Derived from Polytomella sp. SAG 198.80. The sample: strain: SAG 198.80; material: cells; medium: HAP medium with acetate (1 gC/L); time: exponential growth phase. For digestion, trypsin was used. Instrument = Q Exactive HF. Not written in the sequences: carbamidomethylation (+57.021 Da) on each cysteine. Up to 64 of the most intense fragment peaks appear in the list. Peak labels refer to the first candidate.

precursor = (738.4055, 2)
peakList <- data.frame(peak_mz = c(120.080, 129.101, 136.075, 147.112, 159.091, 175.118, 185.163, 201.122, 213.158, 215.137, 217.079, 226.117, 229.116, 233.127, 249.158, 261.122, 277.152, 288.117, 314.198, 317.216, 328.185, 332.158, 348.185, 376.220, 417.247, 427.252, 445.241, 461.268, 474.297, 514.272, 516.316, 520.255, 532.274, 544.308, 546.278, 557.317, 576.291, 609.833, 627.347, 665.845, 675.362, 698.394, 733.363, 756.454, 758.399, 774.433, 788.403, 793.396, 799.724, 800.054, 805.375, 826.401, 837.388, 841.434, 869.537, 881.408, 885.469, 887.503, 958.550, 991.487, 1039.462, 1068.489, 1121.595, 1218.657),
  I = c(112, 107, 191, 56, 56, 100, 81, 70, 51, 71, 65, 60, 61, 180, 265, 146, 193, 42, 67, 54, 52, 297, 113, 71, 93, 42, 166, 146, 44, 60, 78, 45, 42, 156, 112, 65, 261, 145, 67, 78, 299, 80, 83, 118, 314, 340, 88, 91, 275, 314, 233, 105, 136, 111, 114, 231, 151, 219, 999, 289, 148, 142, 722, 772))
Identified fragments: 129.10 is y1-18 | 136.08 is imm Y | 147.11 is y1 | 328.19 is internal VDI | 332.16 is internal PYA | 348.19 is y3 | 427.25 is internal LVVD | 445.24 is internal IPYA | 461.27 is y4 | 544.31 is internal PYALV | 576.29 is y5 | 609.83 is y11^2+ | 675.36 is y6 | 774.43 is y7 | 887.50 is y8 | 958.55 is y9 | 1121.60 is y10 | 1218.66 is y11
Assignment: SGIPYALVVDISNK
Certainty: 99%
Mods: none; Elemental formula: C67H110N16O21; Error: -4.5 ppm; Bonds covered: 10 of 13; Source protein: glutaredoxin-dependent peroxiredoxin (PPAR00522_LOCUS1923, A0A7S0UQP9); Neutral mass: 1474.796 Da; Residues whose order the peaks leave open: S1-I3, S12-N13